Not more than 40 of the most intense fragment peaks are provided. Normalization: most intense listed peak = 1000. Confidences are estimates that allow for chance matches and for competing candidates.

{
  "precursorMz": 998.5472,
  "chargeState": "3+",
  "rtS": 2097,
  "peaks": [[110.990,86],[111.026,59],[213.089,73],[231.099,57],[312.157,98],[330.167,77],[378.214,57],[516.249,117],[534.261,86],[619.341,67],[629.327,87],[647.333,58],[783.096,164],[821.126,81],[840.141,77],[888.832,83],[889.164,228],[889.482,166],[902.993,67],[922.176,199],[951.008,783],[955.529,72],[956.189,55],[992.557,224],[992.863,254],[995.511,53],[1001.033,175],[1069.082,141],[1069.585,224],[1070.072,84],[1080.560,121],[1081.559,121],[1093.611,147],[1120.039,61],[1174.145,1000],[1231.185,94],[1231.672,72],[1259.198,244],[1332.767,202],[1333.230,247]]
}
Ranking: {"ETVFGLPLHVPPLRGGKDFLGEQPYAR": 0.90}
Elemental formula: C139H213N37O37
Share of listed intensity explained: 63%
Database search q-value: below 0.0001
Protein: Glycerol-3-phosphate dehydrogenase (DEACI_1302, A0A8S0W7E1)
Protein positions: 312-338
Species: Acididesulfobacillus acetoxydans
Neutral mass: 2992.620 Da
Order not shown by the fragments: P7-L8, H9-V10, P11-D18, F19-R27
What each peak is:
- 1174.15: y21++
- 951.01: y17++
- 992.86: p-NH3+++
- 1259.20: y23++
- 1069.59: y19++ isotope
- 992.56: p-H2O+++
- 1093.61: b10
- 1069.08: y19++
- 1081.56: y9 isotope
- 1080.56: y9
- 516.25: b5-H2O
- 312.16: b3-H2O
- 629.33: b6-H2O
- 534.26: b5
- 330.17: b3
- 213.09: b2-H2O
- 955.53: y26+++
- 647.33: b6
- 231.10: b2

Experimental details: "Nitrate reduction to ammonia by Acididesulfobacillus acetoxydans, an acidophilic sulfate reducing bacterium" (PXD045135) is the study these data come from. Source organism: Acididesulfobacillus acetoxydans. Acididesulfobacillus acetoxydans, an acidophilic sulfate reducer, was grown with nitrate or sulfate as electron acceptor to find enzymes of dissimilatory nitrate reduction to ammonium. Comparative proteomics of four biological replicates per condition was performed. The protein sample was treated with trypsin for digestion. The instrument in this experiment was Orbitrap Exploris 480; ions were fragmented by HCD.